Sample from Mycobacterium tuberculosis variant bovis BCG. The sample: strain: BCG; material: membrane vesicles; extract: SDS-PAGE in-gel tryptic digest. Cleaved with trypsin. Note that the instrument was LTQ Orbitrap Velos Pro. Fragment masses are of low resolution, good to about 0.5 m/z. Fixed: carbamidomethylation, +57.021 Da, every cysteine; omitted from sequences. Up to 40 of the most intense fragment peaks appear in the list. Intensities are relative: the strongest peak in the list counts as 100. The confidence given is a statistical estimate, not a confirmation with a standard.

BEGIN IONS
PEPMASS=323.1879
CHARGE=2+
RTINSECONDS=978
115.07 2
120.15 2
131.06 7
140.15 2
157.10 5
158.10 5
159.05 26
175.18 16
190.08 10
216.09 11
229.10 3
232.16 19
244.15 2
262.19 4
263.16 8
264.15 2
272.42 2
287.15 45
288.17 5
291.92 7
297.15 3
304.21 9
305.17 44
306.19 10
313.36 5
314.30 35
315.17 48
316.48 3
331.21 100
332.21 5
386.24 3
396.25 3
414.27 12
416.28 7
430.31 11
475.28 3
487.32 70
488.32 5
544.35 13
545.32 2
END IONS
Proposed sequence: TGGVVGR
Posterior probability: 99%
Mods: none
Formula: C26H48N10O9
Error: +1.0 ppm
Intensity explained: 68%
Bonds covered: 6 of 6
Protein match: Bifunctional NAD(P)H-hydrate repair enzyme Nnr (nnr, P9WF11)
Protein's organism: Mycobacterium tuberculosis
Observed mass: 644.361 Da
Ions assigned: y_1+ at 175.18; y_2+ at 232.16; y_3+ at 331.21; y_4+ at 430.31; y_5+ at 487.32; y_5++ at 244.15; y_6+ at 544.35; b_2+ at 159.05; b_3+ at 216.09; b_4+ at 315.17; b_5+ at 414.27; y_1-H2O+ at 157.10; b_4-H2O+ at 297.15; b_5-H2O+ at 396.25; a_2+ at 131.06; a_5+ at 386.24; precursor-H2O++ at 314.30; y_5+ isotope at 488.32; y_6+ isotope at 545.32